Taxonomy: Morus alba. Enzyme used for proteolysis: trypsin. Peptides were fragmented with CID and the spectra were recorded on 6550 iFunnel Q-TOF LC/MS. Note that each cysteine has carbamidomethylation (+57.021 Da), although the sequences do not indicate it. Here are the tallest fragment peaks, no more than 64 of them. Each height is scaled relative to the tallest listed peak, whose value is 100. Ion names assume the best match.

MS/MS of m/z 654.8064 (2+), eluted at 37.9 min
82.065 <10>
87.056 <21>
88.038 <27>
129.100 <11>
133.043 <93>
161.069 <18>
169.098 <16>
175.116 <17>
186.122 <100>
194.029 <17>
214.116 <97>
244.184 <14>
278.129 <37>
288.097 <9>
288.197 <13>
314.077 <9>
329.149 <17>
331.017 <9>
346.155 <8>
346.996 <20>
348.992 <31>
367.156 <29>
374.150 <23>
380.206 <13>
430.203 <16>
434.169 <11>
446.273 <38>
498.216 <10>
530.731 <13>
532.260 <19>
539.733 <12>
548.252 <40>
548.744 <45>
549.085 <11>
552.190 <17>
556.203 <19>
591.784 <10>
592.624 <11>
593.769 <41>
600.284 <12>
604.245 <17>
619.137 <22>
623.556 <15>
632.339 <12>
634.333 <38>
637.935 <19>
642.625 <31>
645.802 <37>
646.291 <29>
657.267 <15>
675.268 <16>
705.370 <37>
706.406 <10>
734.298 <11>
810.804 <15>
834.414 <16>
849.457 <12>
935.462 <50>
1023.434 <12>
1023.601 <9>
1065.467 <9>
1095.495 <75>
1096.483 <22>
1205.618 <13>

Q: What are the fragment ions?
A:
- a1, 87.056
- imm(C(cam)), 133.043
- y1, 175.116
- a2, 186.122
- b2, 214.116
- a3, 346.155
- b3, 374.150
- y4, 446.273
- y10-NH3++, 539.733
- y10++, 548.252
- b5, 604.245
- y6, 634.333
- parent-H2O++, 645.802
- parent-NH3++, 646.291
- b6-H2O, 657.267
- b6, 675.268
- y7, 705.370
- y8, 834.414
- y9, 935.462
- y10, 1095.495

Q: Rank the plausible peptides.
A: NVCTEAGMSAIR
Confidence: very high
Other candidates: none found

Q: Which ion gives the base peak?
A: m/z 186.122 is labelled a2, which refers to the first 2 residues (NV), charge 1+, minus CO.